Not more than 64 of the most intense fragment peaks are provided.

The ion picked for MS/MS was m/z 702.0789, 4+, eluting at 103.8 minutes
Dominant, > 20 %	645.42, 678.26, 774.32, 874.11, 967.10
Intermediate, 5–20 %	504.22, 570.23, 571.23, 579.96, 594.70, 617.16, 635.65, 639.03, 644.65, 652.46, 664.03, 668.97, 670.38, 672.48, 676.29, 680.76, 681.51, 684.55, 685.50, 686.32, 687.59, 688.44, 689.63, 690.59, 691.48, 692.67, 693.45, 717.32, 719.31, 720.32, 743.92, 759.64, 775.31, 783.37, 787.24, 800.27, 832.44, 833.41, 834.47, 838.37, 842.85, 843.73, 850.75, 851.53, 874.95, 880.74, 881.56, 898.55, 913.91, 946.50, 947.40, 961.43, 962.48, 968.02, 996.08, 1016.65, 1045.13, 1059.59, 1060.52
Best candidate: SPHRPNDDPNVFAAVEWVGPNSDER (0.90)
Formula: C121H177N37O41 | Precursor error: -1.3 ppm | Share of listed intensity explained: 33% | Backbone bonds with an ion: 5 of 24 | Neutral mass: 2804.286 Da | Order not shown by the fragments: S1-N10, V11-E16, P20-R25
Peaks accounted for: 678.26 b18 3+, 717.32 y6, 774.32 y7, 775.31 y7 isotope, 838.37 y15 2+, 874.11 b16 2+, 967.10 b17 2+, 1045.13 b19 2+, 1059.59 y9

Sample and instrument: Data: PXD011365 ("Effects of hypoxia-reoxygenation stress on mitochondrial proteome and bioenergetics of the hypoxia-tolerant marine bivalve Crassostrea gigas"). Taxon: Magallana gigas. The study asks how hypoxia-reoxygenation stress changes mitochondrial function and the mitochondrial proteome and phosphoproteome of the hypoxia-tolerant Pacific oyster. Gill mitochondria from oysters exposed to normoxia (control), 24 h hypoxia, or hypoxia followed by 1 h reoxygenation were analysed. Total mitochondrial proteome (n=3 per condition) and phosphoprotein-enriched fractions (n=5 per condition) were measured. Experimental condition: material: gill mitochondria; extract: phosphoprotein-enriched mitochondrial proteins. The proteins had been digested by trypsin. MS/MS fragmentation: CID. The fragment scans are low resolution (about ±0.5 m/z).